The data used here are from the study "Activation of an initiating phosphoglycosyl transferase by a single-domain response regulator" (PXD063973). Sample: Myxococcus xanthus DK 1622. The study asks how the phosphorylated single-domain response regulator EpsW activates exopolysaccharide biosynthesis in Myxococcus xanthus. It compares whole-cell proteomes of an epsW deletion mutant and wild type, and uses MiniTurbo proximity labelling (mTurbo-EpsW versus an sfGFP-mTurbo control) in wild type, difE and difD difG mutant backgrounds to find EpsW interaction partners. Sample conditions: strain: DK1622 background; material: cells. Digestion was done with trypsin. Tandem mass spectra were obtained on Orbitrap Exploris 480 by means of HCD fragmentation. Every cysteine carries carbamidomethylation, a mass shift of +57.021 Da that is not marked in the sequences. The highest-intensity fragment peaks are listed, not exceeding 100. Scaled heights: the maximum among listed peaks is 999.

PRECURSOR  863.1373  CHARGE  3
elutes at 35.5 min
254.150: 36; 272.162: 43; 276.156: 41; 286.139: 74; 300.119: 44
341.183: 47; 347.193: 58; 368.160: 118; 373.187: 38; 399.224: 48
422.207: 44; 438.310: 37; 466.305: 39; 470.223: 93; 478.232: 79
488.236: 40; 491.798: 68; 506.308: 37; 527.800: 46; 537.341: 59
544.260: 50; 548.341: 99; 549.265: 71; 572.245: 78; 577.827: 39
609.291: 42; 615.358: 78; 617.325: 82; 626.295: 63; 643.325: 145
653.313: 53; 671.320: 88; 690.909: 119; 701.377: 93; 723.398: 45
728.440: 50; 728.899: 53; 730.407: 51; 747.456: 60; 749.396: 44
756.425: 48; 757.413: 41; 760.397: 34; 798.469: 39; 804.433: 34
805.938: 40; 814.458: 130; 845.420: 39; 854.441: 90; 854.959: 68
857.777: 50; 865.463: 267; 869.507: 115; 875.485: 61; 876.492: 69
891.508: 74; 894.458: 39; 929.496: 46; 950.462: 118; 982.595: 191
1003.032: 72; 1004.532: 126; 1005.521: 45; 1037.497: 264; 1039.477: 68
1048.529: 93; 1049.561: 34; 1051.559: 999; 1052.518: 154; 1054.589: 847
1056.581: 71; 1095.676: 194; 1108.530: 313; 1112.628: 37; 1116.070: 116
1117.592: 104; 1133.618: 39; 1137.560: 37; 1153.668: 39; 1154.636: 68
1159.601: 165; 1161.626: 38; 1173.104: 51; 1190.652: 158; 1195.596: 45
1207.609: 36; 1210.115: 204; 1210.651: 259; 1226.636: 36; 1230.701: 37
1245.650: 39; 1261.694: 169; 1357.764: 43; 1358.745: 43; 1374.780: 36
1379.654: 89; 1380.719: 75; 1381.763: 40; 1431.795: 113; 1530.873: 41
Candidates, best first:
#1 LITQDKVALILGDVASSNSLAMAEK (prob. 99%)
PTMs: none
Formula: C112H195N29O38S
Theoretical neutral mass: 2586.3939 Da
Intensity explained: 23%
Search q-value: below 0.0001
Species: Myxococcus xanthus
Measured neutral mass: 2586.390 Da
Ions assigned: 1108.53 (y_11) | 1037.50 (y_10) | 1095.68 (b_10) | 982.60 (b_9) | 690.91 (b_13 2+) | 950.46 (y_9) | 869.51 (b_8) | 548.34 (b_10 2+) | 1379.65 (y_14) | 478.23 (y_4) | 286.14 (int LGD) | 549.27 (y_5) | 491.80 (b_9 2+) | 347.19 (y_3) | 653.31 (y_13-NH3 2+) | 399.22 (int ILGD) | 749.40 (y_7) | 276.16 (y_2) | 845.42 (y_8-H2O) | 798.47 (b_7) | 1207.61 (y_12)
Likely also present: VATSEPFQPLRDSLGDEGALAFIR [z=3] - 272.16 (b_3) | 488.24 (b_5) | 506.31 (y_4) | 747.46 (y_7) | 876.49 (y_8) | 1161.63 (y_11)